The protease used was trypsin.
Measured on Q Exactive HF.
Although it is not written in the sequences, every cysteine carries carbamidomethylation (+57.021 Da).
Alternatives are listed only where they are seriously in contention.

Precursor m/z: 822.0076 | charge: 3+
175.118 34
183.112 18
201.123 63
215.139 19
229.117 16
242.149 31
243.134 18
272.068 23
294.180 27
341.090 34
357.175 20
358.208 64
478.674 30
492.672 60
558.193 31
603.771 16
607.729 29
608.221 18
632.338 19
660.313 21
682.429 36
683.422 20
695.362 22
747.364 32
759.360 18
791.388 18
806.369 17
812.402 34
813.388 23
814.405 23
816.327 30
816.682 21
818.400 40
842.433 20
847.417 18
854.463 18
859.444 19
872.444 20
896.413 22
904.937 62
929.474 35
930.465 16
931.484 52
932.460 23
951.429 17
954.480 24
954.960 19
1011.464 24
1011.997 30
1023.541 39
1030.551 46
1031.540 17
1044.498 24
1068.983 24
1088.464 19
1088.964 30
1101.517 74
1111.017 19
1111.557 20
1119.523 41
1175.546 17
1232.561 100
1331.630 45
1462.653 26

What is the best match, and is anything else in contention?
QCCNSTGGHMVMGDSFNSSLFK (99%)

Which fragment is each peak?
y11: 1232.561
y10: 1101.517
b9-18^2: 492.672
y12: 1331.630
y8: 929.474
b10-18^2: 558.193
precursor-17^3: 816.327
y20^2 isotope: 1088.964
b11-18^2: 607.729
y2: 294.180
y13: 1462.653
y9: 1044.498
b2-17: 272.068
y6: 695.362
y7: 842.433
y20^2: 1088.464
b11-17^2: 608.221
y18^2: 951.429
Another precursor seems to contribute: STVAM(ox)KNDPYTLVVIADTQGQAK, charge 3, m/z 822.75; its peaks: y6 632.338, y7 747.364, y8 818.400, y9 931.484, y10 1030.551